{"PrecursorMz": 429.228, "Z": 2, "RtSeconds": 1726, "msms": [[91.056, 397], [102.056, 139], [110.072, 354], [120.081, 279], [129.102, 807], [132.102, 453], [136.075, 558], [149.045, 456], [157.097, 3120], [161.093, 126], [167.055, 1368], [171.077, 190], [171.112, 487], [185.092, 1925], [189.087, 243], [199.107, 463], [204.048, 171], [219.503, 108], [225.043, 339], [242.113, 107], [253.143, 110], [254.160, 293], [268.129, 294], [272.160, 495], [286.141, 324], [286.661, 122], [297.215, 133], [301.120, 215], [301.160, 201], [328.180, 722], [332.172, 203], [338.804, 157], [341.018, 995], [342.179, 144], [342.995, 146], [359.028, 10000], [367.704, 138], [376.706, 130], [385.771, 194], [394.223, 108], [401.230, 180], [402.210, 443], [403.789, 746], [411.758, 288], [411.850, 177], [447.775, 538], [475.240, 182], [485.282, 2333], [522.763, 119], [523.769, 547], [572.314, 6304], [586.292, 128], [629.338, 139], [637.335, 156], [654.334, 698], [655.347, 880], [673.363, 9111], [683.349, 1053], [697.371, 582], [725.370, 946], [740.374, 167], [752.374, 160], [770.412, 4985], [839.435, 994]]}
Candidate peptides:
1. SPTSGRPGV (prob. 99%)
Backbone bonds with an ion: 7 of 8
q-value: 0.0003
Species: Homo sapiens
Observed mass: 856.441 Da
Interpreted peaks:
272.160,y_3
485.282,y_5
572.314,y_6
286.661,y_6++
673.363,y_7
770.412,y_8
185.092,b_2
286.141,b_3
586.292,b_6
683.349,b_7
342.179,b_7++
740.374,b_8
655.347,y_7-H2O
328.180,y_7-H2O++
376.706,y_8-H2O++
268.129,b_3-H2O
157.097,a_2
161.093,internal TS-CO
171.077,internal TS-H2O
171.112,internal PT-CO
189.087,internal TS
199.107,internal PT
254.160,internal RP
301.160,internal SGR
402.210,internal TSGR

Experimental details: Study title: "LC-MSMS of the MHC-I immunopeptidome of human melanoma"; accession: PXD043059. The biological source of the sample is Homo sapiens. No protease was added before measurement. Analysis was carried out on orbitrap.